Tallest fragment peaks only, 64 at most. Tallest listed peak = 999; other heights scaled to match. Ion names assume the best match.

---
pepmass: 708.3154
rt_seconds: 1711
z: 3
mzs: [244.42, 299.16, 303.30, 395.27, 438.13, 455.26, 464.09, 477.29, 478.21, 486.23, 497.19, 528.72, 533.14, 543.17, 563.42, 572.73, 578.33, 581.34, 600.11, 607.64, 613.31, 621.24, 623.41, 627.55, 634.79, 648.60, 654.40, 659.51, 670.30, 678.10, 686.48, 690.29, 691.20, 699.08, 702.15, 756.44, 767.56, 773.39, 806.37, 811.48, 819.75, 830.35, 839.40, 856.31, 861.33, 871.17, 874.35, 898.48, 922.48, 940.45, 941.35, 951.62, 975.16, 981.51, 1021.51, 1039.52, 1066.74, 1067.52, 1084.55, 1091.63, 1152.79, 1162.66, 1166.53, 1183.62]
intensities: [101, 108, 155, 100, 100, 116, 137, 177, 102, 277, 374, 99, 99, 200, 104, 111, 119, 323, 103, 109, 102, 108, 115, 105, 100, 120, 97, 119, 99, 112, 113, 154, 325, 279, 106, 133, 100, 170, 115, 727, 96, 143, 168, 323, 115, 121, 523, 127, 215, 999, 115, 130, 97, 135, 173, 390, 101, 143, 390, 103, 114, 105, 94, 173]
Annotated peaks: 303.30 y3 +AGR | 581.34 y5 +YD | 811.48 y7 +TE | 940.45 y8 +E | 1039.52 y9 +V | 819.75 y15++ | 486.23 b3 +(cam)-QHY | 773.39 b6 +DGD | 874.35 b7 +T | 1084.55 b9 +PL | 1183.62 b10 +V | 975.16 b17++ | 922.48 y8-H2O | 856.31 b7-H2O | 941.35 y8 iso1
Peptide call: (cam)-QHYDGDTPLVETEYDAGR
P(correct): 35%
Runners-up: QHYDGD(cam)TPLVETEYDAGR, 15%; QHYD(cam)GDTPLVETEYDAGR, 15%; QH(cam)YDGDTPLVETEYDAGR, 10%; none of these, 25%
Precursor neutral mass: 2121.924 Da

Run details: The sample: run type: fraction series; organism: Candidatus Nanohaloarchaeum antarcticus with Halorubrum lacusprofundi (enrichment co-culture); material: cells (whole cell protein extract); extract: SDS-PAGE gel slice, in-gel trypsin digest; fraction: gel slice 175-315 kDa. Peptides were generated by digestion with trypsin. Spectra from Orbitrap Fusion Lumos. Fragments were measured at unit resolution, so match them within 0.5 m/z.